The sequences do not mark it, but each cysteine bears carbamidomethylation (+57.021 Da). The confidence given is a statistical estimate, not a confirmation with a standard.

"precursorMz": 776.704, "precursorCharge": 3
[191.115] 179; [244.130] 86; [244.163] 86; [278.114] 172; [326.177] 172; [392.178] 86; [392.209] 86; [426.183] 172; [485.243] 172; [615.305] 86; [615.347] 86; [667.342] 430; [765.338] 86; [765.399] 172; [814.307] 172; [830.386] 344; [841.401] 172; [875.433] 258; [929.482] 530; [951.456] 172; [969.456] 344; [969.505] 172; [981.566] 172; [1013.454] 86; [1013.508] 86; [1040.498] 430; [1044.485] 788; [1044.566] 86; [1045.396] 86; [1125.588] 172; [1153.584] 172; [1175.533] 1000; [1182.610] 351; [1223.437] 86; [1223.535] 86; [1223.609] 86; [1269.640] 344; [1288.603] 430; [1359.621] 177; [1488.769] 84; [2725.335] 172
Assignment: ILADSDPEQALMDVYDYLEK
Estimated confidence: good
Modifications: none
Molecular formula: C103H158N22O37S
Calculated monoisotopic mass: 2327.0879 Da
Intensity explained: 56%
Bonds covered: 9 of 19
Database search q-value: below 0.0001
Measured neutral mass: 2327.090 Da
Matched peaks:
615.305  b6
667.342  y5
830.386  y6
841.401  b8
929.482  y7
951.456  b9-H2O
969.456  b9
1040.498  b10
1044.485  y8
1125.588  a11
1153.584  b11
1175.533  y9
1288.603  y10

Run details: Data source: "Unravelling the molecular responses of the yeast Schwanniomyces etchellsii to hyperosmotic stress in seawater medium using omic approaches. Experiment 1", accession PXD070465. Recorded for this sample: organism: Schwanniomyces etchellsii; strain: CECT 11406; material: yeast cells. Peptides were generated by digestion with trypsin. Tandem mass spectra were obtained on TripleTOF 6600+.